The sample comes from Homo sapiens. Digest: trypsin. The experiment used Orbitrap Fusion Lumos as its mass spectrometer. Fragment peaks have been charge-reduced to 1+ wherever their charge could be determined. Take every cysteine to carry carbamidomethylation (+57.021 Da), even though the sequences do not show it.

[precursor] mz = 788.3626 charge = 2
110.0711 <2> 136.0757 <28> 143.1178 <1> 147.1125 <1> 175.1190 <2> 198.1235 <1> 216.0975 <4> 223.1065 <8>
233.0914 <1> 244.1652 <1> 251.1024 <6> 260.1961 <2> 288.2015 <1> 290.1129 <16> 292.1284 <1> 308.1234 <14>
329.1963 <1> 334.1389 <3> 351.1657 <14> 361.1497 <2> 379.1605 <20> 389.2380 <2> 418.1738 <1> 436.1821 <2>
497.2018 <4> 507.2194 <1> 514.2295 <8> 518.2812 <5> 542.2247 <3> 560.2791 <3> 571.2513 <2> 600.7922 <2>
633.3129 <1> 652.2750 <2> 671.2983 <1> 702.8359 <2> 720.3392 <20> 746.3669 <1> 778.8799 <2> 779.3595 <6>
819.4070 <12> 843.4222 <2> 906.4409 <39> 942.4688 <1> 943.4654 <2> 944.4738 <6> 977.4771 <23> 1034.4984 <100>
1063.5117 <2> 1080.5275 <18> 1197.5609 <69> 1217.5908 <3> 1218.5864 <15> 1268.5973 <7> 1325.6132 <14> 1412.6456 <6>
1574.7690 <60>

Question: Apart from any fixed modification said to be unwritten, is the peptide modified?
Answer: None to report.

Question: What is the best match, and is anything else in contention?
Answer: YSGAYGASVSDEELK
Assignment confidence: 0.99
Could also be: nothing close

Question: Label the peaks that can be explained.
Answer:
1034.4984 → y10
1197.5609 → y11
906.4409 → y8
136.0757 → Y immonium
977.4771 → y9
720.3392 → y6
379.1605 → b4
290.1129 → b3-H2O
351.1657 → a4
1325.6132 → y13
308.1234 → b3
819.4070 → y7
514.2295 → a5
223.1065 → a2
1268.5973 → y12
779.3595 → parent-H2O 2+
1412.6456 → y14
251.1024 → b2
518.2812 → y4
216.0975 → internal SGA
542.2247 → b5
361.1497 → b4-H2O
260.1961 → y2
652.2750 → b7-H2O
389.2380 → y3
147.1125 → y1
233.0914 → b2-H2O
292.1284 → internal GAY
633.3129 → y5

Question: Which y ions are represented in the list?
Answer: y1, y2, y3, y4, y5, y6, y7, y8, y9, y10, y11, y12, y13 and y14.